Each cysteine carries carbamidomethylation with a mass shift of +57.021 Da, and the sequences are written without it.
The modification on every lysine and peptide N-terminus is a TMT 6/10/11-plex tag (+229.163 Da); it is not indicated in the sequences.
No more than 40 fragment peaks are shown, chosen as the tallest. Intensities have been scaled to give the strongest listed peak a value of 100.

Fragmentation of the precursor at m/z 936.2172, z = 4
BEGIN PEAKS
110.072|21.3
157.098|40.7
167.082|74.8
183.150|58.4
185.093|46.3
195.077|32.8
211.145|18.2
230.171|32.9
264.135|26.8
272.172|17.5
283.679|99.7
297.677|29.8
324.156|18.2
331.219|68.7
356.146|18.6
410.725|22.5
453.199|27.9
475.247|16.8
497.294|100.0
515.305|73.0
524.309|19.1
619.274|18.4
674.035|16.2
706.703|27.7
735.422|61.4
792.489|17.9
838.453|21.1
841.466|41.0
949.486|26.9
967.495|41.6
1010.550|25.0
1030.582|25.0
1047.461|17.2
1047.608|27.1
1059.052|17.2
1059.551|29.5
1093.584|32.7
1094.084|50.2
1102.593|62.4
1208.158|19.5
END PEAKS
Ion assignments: y2 +PR 272.172, y7 792.489, y10 +PAS 1047.608, y10^2 524.309, y14^2 735.422, b1 +T 331.219, b3 +PS 515.305, b6 +PPE 838.453, b7 +E 967.495, y10-NH3 1030.582, b3-H2O 497.294, b7-H2O 949.486, PPE internal 324.156, PEE internal 356.146, PPEE internal 453.199, immonium H 110.072, whole tag 230.171
Leading candidate: TPSPPEEPS[+79.9663]PLPSPTAS[+79.9663]PNHTLAPASPAPVRPR
ID confidence: 30%
Could also be: TPSPPEEPS[+79.9663]PLPS[+79.9663]PTASPNHTLAPASPAPVRPR (25%); TPSPPEEPSPLPS[+79.9663]PTAS[+79.9663]PNHTLAPASPAPVRPR (20%); TPSPPEEPS[+79.9663]PLPSPT[+79.9663]ASPNHTLAPASPAPVRPR (5%)
Positional isomers that this scan does not fully resolve.

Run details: Species: Mus musculus. Sample conditions: method: TMT labelled, phosphopeptide enrichment, LC-MS/MS. Protease: trypsin. Fragment ions were generated by HCD.